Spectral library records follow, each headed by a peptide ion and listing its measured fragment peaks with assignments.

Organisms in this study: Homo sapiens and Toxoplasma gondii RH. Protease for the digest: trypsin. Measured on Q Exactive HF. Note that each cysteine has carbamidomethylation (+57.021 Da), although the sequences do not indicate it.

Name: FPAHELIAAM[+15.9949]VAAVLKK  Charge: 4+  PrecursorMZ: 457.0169
m=103.055 h=1
m=110.072 h=1 H immonium
m=120.081 h=18 F immonium
m=129.103 h=11 y1-H2O
m=130.086 h=2 y1-NH3
m=136.076 h=1
m=138.055 h=1
m=147.113 h=3 y1
m=171.113 h=2 int(VA)
m=175.119 h=2
m=197.129 h=1
m=201.124 h=1
m=215.139 h=1
m=230.078 h=1
m=242.170 h=26
m=257.200 h=2 y2-H2O
m=267.108 h=2 int(HE)
m=274.646 h=2
m=275.208 h=14 y2
m=290.116 h=2 int(AAM[+15.9949])
m=297.195 h=1
m=306.156 h=2 int(PAH)
m=315.221 h=1 y6++
m=317.189 h=3
m=325.181 h=1
m=331.186 h=3
m=334.182 h=4
m=338.148 h=1 int(AHE)
m=341.218 h=2 int(VAAV)
m=355.234 h=4 int(AAVL)
m=366.705 h=8
m=388.292 h=16 y3
m=390.723 h=7
m=402.226 h=10
m=404.721 h=6 b7++
m=407.204 h=1
m=419.212 h=2
m=426.240 h=6
m=435.201 h=12 int(PAHE)
m=438.273 h=5 y8++
m=440.241 h=13 b8++
m=441.794 h=2
m=451.230 h=2 int(AHEL)
m=453.226 h=3 b4
m=460.221 h=3
m=461.766 h=10
m=475.755 h=19 b9++
m=479.283 h=4
m=482.627 h=2
m=482.967 h=2
m=487.361 h=14 y4
m=492.735 h=2
m=509.313 h=3 y10++
m=515.802 h=2
m=520.285 h=4
m=548.282 h=31 int(PAHEL)
m=549.774 h=2
m=554.269 h=3 a5
m=558.398 h=63 y5
m=564.315 h=4
m=582.266 h=8 b5
m=629.434 h=64 y6
m=635.349 h=3
m=661.369 h=22 int(PAHELI)
m=667.363 h=6
m=690.361 h=9
m=695.351 h=33 b6
m=706.388 h=5
m=728.503 h=40 y7
m=732.405 h=56
m=742.425 h=6
m=766.388 h=9
m=780.436 h=5 a7
m=803.443 h=75
m=808.435 h=31 b7
m=837.423 h=33
m=879.474 h=70 b8
m=950.505 h=100 b9
m=1097.549 h=26 b10
Match confidence: very strong

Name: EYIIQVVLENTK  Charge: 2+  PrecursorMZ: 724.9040
m=120.081 h=2
m=129.102 h=1 y1-H2O
m=136.076 h=2 Y immonium
m=175.119 h=2
m=199.181 h=3 int(II-CO)
m=213.161 h=1 int(VL)
m=227.176 h=2 int(II)
m=228.135 h=1 int(QV)
m=242.151 h=3 int(IQ)
m=247.107 h=3
m=248.161 h=1 y2
m=265.119 h=16 a2
m=275.103 h=3 b2-H2O
m=286.140 h=9
m=293.114 h=18 b2
m=341.219 h=4 int(IQV)
m=342.200 h=1
m=345.178 h=3 y3-NH3
m=355.235 h=1 int(IIQ)
m=357.178 h=3 int(LEN)
m=360.194 h=3
m=362.204 h=8 y3
m=371.233 h=3
m=388.187 h=6 b3-H2O
m=399.224 h=4
m=406.199 h=7 b3
m=423.260 h=2
m=425.239 h=2
m=440.286 h=3 int(IQVV)
m=442.266 h=1
m=454.302 h=2 int(IIQV)
m=456.214 h=1
m=456.764 h=1 y8-H2O++
m=458.226 h=2 int(LENT)
m=470.263 h=3
m=473.234 h=4 y4-H2O
m=491.247 h=13 y4
m=501.271 h=2 b4-H2O
m=512.306 h=1
m=519.284 h=2 b4
m=533.009 h=2
m=557.298 h=2
m=559.209 h=1
m=561.324 h=1
m=569.331 h=2
m=583.350 h=2
m=587.313 h=4
m=604.330 h=26 y5
m=624.281 h=1
m=630.339 h=1
m=633.323 h=3
m=648.348 h=5
m=682.587 h=2
m=685.385 h=3 y6-H2O
m=687.356 h=2
m=693.305 h=2
m=703.401 h=34 y6
m=705.373 h=35
m=767.396 h=2
m=784.440 h=4
m=802.469 h=31 y7
m=868.435 h=57
m=895.493 h=6
m=913.502 h=31 y8-NH3
m=921.459 h=7
m=930.528 h=43 y8
m=939.473 h=100
m=1043.613 h=43 y9
m=1052.557 h=77
m=1156.690 h=8 y10
m=1165.646 h=12
Match confidence: very strong